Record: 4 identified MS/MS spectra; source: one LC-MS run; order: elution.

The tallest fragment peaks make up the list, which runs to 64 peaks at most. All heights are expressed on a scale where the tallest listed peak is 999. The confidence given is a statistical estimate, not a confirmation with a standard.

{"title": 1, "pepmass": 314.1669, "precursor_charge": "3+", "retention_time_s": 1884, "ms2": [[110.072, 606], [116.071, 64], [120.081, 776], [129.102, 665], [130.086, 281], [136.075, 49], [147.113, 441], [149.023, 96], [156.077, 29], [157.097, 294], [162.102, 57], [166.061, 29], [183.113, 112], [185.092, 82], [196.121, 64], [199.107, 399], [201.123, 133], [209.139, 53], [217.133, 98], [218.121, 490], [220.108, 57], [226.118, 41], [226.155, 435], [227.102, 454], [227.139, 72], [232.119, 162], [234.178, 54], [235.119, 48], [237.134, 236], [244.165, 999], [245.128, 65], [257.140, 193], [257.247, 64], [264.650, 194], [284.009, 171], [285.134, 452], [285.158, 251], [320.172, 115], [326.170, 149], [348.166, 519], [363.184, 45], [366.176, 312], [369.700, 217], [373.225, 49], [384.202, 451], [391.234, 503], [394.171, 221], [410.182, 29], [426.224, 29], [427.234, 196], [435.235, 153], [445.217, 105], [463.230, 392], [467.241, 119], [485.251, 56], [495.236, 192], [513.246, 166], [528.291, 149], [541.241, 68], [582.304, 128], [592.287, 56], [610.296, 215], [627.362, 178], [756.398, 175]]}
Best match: SPQ[Deamidated]VHFPK
Probability: 99%
Theoretical neutral mass: 939.4814 Da | Cleavages seen: 7 of 7 | From protein: Kallikrein-5 (KLK5, Q9Y337) | Precursor neutral mass: 939.479 Da | Order taken from the database: none
Fragment ions: imm H at 110.07 | imm F at 120.08 | y1-H2O at 129.10 | y1-NH3 at 130.09 | y1 at 147.11 | a2 at 157.10 | b2 at 185.09 | y3²⁺ at 196.12 | y2-H2O at 226.16 | y2-NH3 at 227.14 | y2 at 244.17 | y4²⁺ at 264.65 | y7³⁺ at 285.16 | internal PQ[Deamidated]V at 326.17 | internal Q[Deamidated]VH at 366.18 | y3-H2O at 373.23 | internal VHF at 384.20 | y3 at 391.23 | y7²⁺ at 427.23 | internal PQ[Deamidated]VH at 463.23 | internal Q[Deamidated]VHF at 513.25 | y4 at 528.29 | internal PQ[Deamidated]VHF at 610.30 | y5 at 627.36 | y6 at 756.40

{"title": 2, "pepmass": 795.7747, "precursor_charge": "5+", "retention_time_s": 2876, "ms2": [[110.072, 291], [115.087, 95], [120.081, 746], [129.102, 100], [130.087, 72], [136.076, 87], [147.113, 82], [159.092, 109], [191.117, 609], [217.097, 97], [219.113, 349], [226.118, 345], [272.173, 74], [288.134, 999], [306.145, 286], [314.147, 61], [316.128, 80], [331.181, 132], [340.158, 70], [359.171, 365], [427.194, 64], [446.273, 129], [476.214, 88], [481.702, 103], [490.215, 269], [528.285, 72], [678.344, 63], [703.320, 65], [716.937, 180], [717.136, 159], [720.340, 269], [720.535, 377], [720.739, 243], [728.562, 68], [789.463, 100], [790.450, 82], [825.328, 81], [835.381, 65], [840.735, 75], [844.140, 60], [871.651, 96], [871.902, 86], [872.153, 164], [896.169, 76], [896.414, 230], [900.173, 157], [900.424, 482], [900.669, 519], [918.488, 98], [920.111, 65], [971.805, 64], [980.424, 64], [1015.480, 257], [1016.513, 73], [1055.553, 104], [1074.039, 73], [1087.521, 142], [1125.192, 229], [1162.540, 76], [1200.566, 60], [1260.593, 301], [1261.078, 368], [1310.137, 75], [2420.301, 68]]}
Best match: AFSAPQNSESQAHVSGGGDDSSRPTVWYHETLEWLK picked at isotope +1
Probability: 85%
Theoretical neutral mass: 3972.8303 Da | Cleavages seen: 11 of 35 | From protein: DNA mismatch repair protein Msh6 (MSH6, P52701) | Precursor neutral mass: 3973.837 Da (M+1 peak) | Order taken from the database: A1-F2, A4-H13, S15-D19, S21-Y28, T31-E33, W34-L35
Fragment ions: imm H at 110.07 | imm F at 120.08 | y1-H2O at 129.10 | y1-NH3 at 130.09 | imm Y at 136.08 | y1 at 147.11 | imm W at 159.09 | a2 at 191.12 | b2 at 219.11 | internal PQ at 226.12 | b3-H2O at 288.13 | b3 at 306.15 | internal EW at 316.13 | b4-H2O at 359.17 | internal PQNS at 427.19 | y3 at 446.27 | y8²⁺ at 528.29 | y6 at 789.46 | y22³⁺ at 840.74 | y7 at 918.49 | y16²⁺ at 1016.51 | y8 at 1055.55 | y17²⁺ at 1074.04 | y22²⁺ at 1260.59 | y23²⁺ at 1310.14

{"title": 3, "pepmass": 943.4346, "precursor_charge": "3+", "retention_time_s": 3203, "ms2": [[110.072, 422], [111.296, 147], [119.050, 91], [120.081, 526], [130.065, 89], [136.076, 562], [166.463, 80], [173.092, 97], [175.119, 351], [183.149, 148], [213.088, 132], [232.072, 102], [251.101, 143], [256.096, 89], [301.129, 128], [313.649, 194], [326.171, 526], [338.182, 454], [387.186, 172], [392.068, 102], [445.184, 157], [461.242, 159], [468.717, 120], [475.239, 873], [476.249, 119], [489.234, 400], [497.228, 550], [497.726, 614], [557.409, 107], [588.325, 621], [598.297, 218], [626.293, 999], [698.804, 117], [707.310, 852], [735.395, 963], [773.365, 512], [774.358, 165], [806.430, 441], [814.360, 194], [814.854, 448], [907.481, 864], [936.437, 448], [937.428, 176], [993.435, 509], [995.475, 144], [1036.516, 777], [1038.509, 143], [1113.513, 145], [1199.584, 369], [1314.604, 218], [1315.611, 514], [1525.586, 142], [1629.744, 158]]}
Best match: [Acetyl]-LGDYHFYGFGTDVDYETAFIHYR
Probability: 90%
Theoretical neutral mass: 2827.2554 Da | Cleavages seen: 11 of 22 | From protein: Protein sel-1 homolog 1 (SEL1L, Q9UBV2) | Precursor neutral mass: 2827.282 Da | Order taken from the database: L1-G10, T11-V13
Fragment ions: imm H at 110.07 | imm F at 120.08 | imm Y at 136.08 | internal TA at 173.09 | y1 at 175.12 | internal YH at 301.13 | y2 at 338.18 | y3 at 475.24 | y4 at 588.33 | y5 at 735.40 | y6 at 806.43 | y7 at 907.48 | precursor-H2O³⁺ at 937.43 | y8 at 1036.52 | y9 at 1199.58 | y10 at 1314.60 | y13 at 1629.74

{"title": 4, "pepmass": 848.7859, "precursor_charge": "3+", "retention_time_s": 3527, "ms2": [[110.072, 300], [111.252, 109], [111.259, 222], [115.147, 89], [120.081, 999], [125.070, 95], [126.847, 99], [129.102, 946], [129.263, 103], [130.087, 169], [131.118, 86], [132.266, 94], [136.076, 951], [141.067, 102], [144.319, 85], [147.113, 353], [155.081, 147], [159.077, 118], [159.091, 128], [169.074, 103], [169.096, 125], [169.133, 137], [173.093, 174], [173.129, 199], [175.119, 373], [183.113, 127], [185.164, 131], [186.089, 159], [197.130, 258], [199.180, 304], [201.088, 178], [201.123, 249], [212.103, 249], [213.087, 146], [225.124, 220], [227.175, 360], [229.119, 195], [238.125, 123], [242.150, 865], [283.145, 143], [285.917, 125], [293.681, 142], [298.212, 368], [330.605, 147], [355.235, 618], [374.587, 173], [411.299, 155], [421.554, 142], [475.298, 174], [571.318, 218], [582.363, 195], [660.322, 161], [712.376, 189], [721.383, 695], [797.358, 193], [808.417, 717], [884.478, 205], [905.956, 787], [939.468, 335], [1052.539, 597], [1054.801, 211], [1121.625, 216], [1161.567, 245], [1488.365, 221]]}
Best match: LQLLNPEIEAEQILMSPNSYIK picked at isotope +1
Probability: 90%
Theoretical neutral mass: 2542.3353 Da | Cleavages seen: 9 of 21 | From protein: Nuclear pore membrane glycoprotein 210 (NUP210, Q8TEM1) | Precursor neutral mass: 2543.336 Da (M+1 peak) | Order taken from the database: L1-Q2, L4-N5, P6-A10, E11-I13, P17-I21
Fragment ions: y1-H2O at 129.10 | y1-NH3 at 130.09 | imm Y at 136.08 | y1 at 147.11 | b2-NH3 at 225.12 | b2 at 242.15 | b3 at 355.24 | b5 at 582.36 | y6 at 721.38 | y7 at 808.42 | y8 at 939.47 | y9 at 1052.54 | b10 at 1121.63

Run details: The sample is from Homo sapiens. The enzyme used for digestion was trypsin. Precursors were fragmented using HCD.